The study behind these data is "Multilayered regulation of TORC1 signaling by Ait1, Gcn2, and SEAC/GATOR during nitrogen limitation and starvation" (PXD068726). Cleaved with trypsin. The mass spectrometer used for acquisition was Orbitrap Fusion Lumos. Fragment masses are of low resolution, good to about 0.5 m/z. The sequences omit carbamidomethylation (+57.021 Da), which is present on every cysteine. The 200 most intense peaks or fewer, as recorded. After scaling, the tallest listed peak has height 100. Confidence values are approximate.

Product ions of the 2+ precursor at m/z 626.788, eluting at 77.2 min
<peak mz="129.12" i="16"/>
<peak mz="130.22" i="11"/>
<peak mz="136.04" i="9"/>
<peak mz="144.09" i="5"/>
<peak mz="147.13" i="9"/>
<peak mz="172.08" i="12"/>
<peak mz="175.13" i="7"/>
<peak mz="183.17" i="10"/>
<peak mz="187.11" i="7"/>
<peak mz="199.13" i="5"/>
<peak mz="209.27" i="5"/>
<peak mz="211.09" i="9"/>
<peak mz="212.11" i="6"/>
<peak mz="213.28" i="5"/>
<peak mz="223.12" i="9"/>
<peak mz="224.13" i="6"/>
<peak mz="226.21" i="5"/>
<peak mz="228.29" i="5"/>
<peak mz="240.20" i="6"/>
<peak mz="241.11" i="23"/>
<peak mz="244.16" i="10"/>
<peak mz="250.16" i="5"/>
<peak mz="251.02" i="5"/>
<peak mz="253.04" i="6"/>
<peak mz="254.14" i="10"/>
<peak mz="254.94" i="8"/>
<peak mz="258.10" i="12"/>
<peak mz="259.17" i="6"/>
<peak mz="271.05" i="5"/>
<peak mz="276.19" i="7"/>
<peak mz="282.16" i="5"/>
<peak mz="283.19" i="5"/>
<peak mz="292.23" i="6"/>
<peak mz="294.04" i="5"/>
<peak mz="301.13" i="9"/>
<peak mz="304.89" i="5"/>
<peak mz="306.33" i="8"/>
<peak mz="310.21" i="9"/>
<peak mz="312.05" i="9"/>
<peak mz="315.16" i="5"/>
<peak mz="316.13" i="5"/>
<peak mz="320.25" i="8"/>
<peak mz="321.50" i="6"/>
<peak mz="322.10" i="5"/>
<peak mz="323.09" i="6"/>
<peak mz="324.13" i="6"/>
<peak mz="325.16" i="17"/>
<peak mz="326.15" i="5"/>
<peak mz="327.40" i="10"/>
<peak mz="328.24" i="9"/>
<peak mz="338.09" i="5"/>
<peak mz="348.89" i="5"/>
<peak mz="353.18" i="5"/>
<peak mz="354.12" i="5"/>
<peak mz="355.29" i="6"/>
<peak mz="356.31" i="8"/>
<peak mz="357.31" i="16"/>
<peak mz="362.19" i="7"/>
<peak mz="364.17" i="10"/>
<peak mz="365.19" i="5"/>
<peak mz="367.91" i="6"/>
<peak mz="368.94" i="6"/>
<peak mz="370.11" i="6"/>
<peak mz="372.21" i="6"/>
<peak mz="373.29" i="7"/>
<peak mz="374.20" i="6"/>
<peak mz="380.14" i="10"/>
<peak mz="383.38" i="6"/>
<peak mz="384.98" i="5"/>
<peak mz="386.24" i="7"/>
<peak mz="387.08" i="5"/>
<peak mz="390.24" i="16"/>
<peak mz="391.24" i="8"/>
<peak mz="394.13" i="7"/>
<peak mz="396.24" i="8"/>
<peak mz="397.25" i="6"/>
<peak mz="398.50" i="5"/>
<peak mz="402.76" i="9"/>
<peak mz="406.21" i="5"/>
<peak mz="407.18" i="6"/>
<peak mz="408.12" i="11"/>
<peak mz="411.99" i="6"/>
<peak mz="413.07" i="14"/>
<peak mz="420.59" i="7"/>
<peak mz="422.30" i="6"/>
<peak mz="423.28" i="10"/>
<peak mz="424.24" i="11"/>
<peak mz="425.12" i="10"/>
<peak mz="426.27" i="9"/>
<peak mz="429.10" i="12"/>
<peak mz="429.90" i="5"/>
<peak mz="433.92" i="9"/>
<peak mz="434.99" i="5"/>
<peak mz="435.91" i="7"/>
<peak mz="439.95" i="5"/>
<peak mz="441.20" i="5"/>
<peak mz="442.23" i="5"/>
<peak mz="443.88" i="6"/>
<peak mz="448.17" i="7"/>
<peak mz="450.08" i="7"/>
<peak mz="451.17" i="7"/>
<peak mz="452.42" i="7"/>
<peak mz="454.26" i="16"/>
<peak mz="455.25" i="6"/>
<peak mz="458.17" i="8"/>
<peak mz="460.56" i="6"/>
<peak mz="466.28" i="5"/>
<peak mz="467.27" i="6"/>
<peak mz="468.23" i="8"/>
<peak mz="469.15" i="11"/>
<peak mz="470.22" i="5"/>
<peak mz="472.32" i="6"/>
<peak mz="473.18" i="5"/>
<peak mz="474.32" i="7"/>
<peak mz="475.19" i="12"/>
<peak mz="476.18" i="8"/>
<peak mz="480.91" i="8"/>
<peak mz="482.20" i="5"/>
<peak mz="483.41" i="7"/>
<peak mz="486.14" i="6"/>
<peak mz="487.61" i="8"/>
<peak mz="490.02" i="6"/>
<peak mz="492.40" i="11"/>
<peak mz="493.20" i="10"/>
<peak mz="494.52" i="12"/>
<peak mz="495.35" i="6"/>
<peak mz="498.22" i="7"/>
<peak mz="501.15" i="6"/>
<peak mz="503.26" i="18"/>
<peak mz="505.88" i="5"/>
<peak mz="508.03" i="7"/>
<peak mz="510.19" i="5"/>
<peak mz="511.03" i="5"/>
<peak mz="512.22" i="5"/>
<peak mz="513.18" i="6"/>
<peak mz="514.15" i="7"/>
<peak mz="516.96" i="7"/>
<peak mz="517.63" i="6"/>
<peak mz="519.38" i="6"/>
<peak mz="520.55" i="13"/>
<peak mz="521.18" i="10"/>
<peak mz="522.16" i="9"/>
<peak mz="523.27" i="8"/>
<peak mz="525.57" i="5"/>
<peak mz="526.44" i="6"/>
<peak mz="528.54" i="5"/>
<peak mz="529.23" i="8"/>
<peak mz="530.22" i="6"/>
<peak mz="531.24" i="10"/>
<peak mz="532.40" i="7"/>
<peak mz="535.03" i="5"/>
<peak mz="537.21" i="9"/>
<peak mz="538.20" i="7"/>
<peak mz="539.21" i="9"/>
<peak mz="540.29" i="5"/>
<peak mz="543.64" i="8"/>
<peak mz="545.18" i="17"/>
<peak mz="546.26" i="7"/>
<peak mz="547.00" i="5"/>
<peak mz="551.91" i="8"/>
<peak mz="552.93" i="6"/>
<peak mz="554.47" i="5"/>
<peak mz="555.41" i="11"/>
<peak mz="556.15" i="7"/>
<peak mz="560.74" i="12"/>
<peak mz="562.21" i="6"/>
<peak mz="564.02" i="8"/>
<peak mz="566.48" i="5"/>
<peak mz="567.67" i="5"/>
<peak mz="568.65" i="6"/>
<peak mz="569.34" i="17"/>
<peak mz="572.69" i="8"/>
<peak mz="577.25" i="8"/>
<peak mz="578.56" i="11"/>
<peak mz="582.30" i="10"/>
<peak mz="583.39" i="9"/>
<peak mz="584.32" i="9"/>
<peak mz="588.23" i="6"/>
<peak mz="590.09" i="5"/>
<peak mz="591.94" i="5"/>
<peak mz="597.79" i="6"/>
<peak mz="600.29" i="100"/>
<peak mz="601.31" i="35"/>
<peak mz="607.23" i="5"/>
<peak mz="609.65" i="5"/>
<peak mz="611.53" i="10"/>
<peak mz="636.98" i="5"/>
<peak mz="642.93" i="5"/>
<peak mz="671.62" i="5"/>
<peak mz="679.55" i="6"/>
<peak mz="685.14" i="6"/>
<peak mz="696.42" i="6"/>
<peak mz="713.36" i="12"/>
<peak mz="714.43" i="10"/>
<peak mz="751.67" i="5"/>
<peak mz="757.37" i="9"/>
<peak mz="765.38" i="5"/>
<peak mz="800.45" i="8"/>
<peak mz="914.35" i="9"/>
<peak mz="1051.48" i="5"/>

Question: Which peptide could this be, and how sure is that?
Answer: NGS[+79.9663]NSLPLNEK
Probability correct: 0.99

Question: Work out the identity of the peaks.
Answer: 600.29 (y(5)); 601.31 (y(5) iso1); 241.11 (b(3)-H3PO4); 503.26 (y(4)); 129.12 (y(1)-H2O); 390.24 (y(3)); 357.31 (y(6)++); 713.36 (y(6)); 172.08 (b(2)); 258.10 (y(2)-H2O); 582.30 (y(5)-H2O); 914.35 (y(8)); 147.13 (y(1)); 800.45 (y(7)); 276.19 (y(2)); 372.21 (y(3)-H2O); 765.38 (b(8)-H3PO4); 322.10 (b(3)-NH3); 144.09 (a(2))

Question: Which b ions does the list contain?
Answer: b2.

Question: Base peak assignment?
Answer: m/z 600.29 is labelled y(5), which refers to the last 5 residues (PLNEK), charge 1+.

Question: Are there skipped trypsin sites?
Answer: Missed sites: 0.